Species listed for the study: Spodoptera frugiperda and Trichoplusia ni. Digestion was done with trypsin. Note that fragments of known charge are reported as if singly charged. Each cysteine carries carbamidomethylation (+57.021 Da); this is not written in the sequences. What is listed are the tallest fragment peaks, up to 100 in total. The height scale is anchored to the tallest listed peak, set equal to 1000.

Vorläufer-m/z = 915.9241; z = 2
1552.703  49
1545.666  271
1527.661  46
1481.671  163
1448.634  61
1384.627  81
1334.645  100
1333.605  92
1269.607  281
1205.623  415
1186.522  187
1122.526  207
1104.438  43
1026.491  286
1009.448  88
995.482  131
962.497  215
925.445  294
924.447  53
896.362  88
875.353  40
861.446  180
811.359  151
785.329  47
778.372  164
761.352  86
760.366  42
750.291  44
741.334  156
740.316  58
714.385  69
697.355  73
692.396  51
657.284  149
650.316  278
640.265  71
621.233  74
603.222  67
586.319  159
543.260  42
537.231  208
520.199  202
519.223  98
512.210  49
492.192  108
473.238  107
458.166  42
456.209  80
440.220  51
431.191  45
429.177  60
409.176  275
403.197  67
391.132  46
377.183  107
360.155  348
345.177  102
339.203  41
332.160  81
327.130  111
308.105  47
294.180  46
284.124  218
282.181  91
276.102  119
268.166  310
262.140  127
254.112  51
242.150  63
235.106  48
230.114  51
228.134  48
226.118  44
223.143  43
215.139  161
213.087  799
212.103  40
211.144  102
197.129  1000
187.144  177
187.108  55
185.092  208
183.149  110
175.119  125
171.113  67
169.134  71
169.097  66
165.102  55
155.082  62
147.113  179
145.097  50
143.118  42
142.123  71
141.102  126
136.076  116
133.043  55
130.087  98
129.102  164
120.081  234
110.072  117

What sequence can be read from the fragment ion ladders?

At charge 2+, a precursor m/z of 915.9241 gives a neutral mass of 1829.834 Da.

y fragments, read from the C-terminus, starting with one water and one proton (19.018):
y1 147.113: +128.095 = K
y2 262.140: +115.027 = D
y3 409.176: +147.036 = M(+15.99)
y4 537.231: +128.055 = Q
y5 650.316: +113.085 = L/I
y6 778.372: +128.056 = Q
y7 925.445: +147.073 = F
y8 1026.491: +101.046 = T
y9 1186.522: +160.031 = C(+57.02)
y10 1333.605: +147.083 = F
y11 1448.634: +115.029 = D
Final y -> MH+: 382.21 = a gap that this step does not resolve

Putting the steps together: <gap 382.21>DFCTFQLQM(ox)DK. This is not a full sequence. Any L could be I.

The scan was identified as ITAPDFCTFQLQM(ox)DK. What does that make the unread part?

The gap of 382.21 is ITAP, calculated 382.222.
Peptide mass: 1829.833 Da (calculated).

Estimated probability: 0.99
Fragment annotation: 147.11 y(1); 262.14 y(2); 409.18 y(3); 537.23 y(4); 650.32 y(5); 778.37 y(6); 925.45 y(7); 1026.49 y(8); 1186.52 y(9); 1333.61 y(10); 1448.63 y(11); 1545.67 y(12); 215.14 b(2); 129.10 y(1)-H2O; 130.09 y(1)-NH3; 345.18 y(3)-CH4SO; 473.24 y(4)-CH4SO; 519.22 y(4)-H2O; 586.32 y(5)-CH4SO; 760.37 y(6)-H2O; 761.35 y(6)-NH3; 861.45 y(7)-CH4SO; 962.50 y(8)-CH4SO; 1122.53 y(9)-CH4SO; 1384.63 y(11)-CH4SO; 1481.67 y(12)-CH4SO; 1527.66 y(12)-H2O; 1552.70 y(13)-CH4SO; 197.13 b(2)-H2O; 268.17 b(3)-H2O; 187.14 a(2); 284.12 internal APD; 360.16 internal PDF; 377.18 internal TFQ; 431.19 internal APDF; 621.23 internal PDFCT; 120.08 F immonium; 133.04 C(cam) immonium